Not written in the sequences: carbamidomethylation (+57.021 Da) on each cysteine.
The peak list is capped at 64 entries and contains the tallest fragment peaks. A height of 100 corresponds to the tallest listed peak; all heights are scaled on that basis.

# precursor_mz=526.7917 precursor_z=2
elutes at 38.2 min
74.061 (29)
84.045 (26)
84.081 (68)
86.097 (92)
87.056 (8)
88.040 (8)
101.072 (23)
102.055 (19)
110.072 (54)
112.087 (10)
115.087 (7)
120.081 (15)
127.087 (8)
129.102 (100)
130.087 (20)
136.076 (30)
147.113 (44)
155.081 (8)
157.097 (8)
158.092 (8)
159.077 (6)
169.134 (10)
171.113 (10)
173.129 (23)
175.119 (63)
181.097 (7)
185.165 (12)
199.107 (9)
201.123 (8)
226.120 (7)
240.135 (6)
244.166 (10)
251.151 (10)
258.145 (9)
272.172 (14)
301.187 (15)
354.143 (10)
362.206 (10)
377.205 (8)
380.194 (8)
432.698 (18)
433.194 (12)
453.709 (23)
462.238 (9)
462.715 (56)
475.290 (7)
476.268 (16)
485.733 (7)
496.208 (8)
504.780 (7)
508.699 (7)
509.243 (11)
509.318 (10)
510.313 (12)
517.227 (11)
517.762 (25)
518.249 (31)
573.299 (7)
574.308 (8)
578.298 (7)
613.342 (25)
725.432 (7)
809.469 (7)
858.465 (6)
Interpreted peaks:
- y1+, 147.11
- y3+, 362.21
- y4+, 475.29
- y6+, 725.43
- y8++, 476.27
- b2+, 199.11
- b5+, 578.30
- y1-H2O+, 129.10
- y1-NH3+, 130.09
- y2-NH3+, 258.15
- b2-H2O+, 181.10
- a1+, 74.06
- a2+, 171.11
- internal EHL, 380.19
- immonium E-H2O, 84.05
- immonium K-NH3, 84.08
- immonium L/I, 86.10
- immonium Q, 101.07
- immonium E, 102.06
- immonium H, 110.07
Hits:
1) TPEHLISQK: 99%
Mods: none; Theoretical neutral mass: 1051.5662 Da; Error: +2.5 ppm; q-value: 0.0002; From protein: Breast cancer type 2 susceptibility protein (BRCA2, P51587); Position in protein: 2035-2043; Neutral mass: 1051.569 Da; Residues the ladder does not order: H4-L5, S7-Q8

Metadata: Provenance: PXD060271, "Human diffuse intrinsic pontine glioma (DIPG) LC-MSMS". Material from Homo sapiens was analysed. Digestion: trypsin. Acquired on Q Exactive HF with HCD.